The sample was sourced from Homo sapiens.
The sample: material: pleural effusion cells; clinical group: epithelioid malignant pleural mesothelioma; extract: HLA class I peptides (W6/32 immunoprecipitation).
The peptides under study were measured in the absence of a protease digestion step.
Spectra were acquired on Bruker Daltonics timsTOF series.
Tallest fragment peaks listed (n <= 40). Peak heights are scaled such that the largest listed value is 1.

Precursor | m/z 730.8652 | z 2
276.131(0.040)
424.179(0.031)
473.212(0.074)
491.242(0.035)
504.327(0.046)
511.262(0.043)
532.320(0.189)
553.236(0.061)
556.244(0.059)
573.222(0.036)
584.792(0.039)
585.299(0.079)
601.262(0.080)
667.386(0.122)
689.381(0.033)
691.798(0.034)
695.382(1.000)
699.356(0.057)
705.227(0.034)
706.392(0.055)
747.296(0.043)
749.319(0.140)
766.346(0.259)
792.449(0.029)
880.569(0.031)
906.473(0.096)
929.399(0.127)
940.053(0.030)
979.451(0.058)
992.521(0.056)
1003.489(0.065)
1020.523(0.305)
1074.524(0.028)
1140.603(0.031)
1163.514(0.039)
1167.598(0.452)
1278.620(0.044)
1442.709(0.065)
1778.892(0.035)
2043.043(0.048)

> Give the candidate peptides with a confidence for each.
RYVLYPNNFQF
Confidence: 0.99

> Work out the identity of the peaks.
276.131 -> y2-H2O+; 424.179 -> y3-NH3+; 473.212 -> internal-PNNF; 504.327 -> a4+; 532.320 -> b4+; 601.262 -> internal-PNNFQ; 667.386 -> a5+; 695.382 -> b5+; 749.319 -> y6-NH3+; 766.346 -> y6+; 792.449 -> b6+; 906.473 -> b7+; 929.399 -> y7+; 992.521 -> a8+; 1003.489 -> b8-NH3+; 1020.523 -> b8+; 1167.598 -> b9+; 1278.620 -> b10-NH3+

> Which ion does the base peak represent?
m/z: 695.382 | Ion: b5+ | Description: the first 5 residues (RYVLY), charge 1+

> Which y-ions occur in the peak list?
y6 and y7.